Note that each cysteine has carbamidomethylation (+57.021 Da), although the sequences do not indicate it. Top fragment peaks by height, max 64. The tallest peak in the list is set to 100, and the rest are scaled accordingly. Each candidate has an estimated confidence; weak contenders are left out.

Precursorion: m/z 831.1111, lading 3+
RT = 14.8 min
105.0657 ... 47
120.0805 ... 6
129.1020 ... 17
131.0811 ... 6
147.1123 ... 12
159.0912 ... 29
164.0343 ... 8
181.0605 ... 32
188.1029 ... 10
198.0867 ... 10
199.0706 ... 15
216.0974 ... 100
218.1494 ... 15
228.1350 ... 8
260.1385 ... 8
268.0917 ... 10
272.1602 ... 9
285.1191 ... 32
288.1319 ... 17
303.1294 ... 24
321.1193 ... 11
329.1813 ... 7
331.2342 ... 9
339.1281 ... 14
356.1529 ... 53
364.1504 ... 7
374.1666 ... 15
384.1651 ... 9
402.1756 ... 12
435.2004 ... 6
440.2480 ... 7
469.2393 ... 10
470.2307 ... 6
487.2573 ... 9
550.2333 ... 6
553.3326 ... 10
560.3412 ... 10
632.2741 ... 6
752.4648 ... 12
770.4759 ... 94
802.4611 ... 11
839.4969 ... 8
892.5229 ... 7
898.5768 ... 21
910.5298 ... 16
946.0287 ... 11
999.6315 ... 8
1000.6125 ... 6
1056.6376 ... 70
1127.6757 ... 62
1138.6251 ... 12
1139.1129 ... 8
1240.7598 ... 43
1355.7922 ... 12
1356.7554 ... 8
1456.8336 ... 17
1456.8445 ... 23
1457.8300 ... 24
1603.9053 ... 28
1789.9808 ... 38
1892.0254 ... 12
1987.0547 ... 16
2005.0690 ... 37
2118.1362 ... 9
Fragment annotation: 147.1123 is y1; 218.1494 is y2; 331.2342 is y3; 560.3412 is y5; 770.4759 is y7; 898.5768 is y8; 1056.6376 is y10; 1127.6757 is y11; 1240.7598 is y12; 1355.7922 is y13; 1456.8336 is y14; 1603.9053 is y15; 802.4611 is y15++; 1789.9808 is y16; 946.0287 is y17++; 2005.0690 is y18; 2118.1362 is y19; 1138.6251 is y21++; 216.0974 is b2; 303.1294 is b3; 374.1666 is b4; 129.1020 is y1-H2O; 272.1602 is y5-NH3++; 752.4648 is y7-H2O; 1987.0547 is y18-H2O; 198.0867 is b2-H2O; 199.0706 is b2-NH3; 285.1191 is b3-H2O; 356.1529 is b4-H2O; 469.2393 is b5-H2O; 188.1029 is a2; 228.1350 is int. IN; 260.1385 is int. TW-CO; 288.1319 is int. TW; 329.1813 is int. INT; 364.1504 is int. FTD; 384.1651 is int. NTW-H2O; 402.1756 is int. NTW; 435.2004 is int. TWF; 440.2480 is int. PLTQ; 553.3326 is int. PLTQL; 120.0805 is Imm-F; 159.0912 is Imm-W; 1457.8300 is y14 M+1
Matches:
1) SQSAINTWFTDLAGTKPLTQLAK 99%
Mods: none
Elemental formula: C112H179N29O35
Calculated mass: 2490.3118 Da
Error: -0.1 ppm
Bonds covered: 18 of 22
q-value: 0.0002
Precursor neutral mass: 2490.311 Da
Residues the ladder does not order: S1-Q2, G14-T15, P17-L18, T19-Q20

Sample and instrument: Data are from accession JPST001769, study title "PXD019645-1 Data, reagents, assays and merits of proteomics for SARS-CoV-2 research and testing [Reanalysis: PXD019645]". The protease here was trypsin. The instrument used was Orbitrap Fusion Lumos.